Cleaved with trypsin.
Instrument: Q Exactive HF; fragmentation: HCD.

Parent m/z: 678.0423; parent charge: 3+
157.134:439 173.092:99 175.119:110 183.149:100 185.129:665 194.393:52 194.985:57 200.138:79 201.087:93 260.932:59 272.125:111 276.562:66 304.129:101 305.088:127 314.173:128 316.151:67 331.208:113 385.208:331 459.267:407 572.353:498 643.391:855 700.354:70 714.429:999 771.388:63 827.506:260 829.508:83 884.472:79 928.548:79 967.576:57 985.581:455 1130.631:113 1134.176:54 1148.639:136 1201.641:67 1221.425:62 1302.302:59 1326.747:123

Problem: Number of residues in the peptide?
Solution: The peptide is 20 residues long.

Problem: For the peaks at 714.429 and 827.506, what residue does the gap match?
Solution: Difference 113.077, in line with leucine or isoleucine (L/I) (residue mass 113.084).

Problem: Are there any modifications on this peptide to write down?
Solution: Modifications to report: none.

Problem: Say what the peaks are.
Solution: y1 (175.119), y3 (331.208), y4 (459.267), y5 (572.353), y6 (643.391), y7 (714.429), y8 (827.506), y9 (928.548), y10 (985.581), y11 (1148.639), b2 (185.129), b3 (314.173), b4 (385.208), b9 (884.472), y10-H2O (967.576), y11-H2O (1130.631), a2 (157.134), internal-AE-CO (173.092), internal-AE (201.087), internal-AEA (272.125), internal-TDV (316.151)

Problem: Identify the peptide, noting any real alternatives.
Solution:
  LAEAITDVAYGTLAAIQVGR [99%]

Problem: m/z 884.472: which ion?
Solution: The identity of the m/z 884.472 peak is b9: the first 9 residues (LAEAITDVA), charge 1+.